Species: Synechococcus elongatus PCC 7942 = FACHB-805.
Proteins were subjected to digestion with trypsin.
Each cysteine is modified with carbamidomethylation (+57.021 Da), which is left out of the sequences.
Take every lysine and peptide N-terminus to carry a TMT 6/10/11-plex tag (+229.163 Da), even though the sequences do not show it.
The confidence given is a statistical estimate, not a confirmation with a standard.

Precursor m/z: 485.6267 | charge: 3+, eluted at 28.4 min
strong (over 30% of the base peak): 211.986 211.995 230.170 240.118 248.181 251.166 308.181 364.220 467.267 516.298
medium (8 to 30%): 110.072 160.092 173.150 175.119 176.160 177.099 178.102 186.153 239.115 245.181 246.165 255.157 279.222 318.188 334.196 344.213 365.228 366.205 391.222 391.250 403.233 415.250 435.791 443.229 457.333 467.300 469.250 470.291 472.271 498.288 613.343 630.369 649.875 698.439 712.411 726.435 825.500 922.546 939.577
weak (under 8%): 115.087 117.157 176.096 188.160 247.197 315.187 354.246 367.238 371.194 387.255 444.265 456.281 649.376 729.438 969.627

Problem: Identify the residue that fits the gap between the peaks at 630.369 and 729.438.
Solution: The distance between the peaks is 99.069, which fits the residue mass of valine (V), 99.068.

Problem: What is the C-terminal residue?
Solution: Arginine, symbol R.

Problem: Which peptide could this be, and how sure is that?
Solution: NATPLVEVRAR
P(correct): 99%

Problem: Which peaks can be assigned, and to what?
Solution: tag ion 230.170, b(3) 516.298, y(4)²⁺ 251.166, b(2) 415.250, y(1) 175.119, y(6)-NH3 712.411, y(8)²⁺ 470.291, b(1) 344.213, b(5) 726.435, y(8)-NH3 922.546, b(3)-H2O 498.288, b(6) 825.500, y(5) 630.369, y(8) 939.577, a(5) 698.439, y(6) 729.438, a(2) 387.255